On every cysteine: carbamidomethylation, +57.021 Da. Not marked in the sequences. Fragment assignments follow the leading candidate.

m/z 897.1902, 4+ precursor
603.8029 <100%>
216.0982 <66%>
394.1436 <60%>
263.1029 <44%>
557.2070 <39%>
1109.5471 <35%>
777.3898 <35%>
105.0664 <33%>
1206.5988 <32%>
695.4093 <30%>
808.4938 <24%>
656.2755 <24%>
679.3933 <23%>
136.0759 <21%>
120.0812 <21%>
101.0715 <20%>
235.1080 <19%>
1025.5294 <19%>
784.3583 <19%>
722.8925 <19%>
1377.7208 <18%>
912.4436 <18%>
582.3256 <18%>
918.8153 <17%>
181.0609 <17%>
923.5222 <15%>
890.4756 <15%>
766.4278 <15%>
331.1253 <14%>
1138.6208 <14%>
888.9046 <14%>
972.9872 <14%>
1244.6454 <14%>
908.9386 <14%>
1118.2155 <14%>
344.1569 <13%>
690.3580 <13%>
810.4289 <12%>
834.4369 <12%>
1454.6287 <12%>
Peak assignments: y5 = 679.3933, y6 = 766.4278, y9 = 1109.5471, y10 = 1206.5988, y10 2+ = 603.8029, y16 2+ = 908.9386, y17 2+ = 972.9872, y25 2+ = 1377.7208, y25 3+ = 918.8153, b2 = 216.0982, b3 = 344.1569, Q immonium = 101.0715, F immonium = 120.0812
Shortlist:
* SQQNDEEPVATSQLLKPHTTSSPPDMSPFFLR via the M+1 peak: 0.90
Modifications: none | Molecular formula: C156H242N42O53S | Explained intensity: 40% | Cleavages seen: 9 of 31 | Measured neutral mass: 3584.732 Da (M+1 peak) | Order taken from the database: S1-Q2, N4-E7, P8-L15, P17-S22, P24-M26, P28-R32

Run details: The origin of the sample is Homo sapiens. Sample details: material: kidney tissue; method: LC-MS/MS, Q Exactive HF. Protease for the digest: trypsin. MS/MS fragmentation: HCD.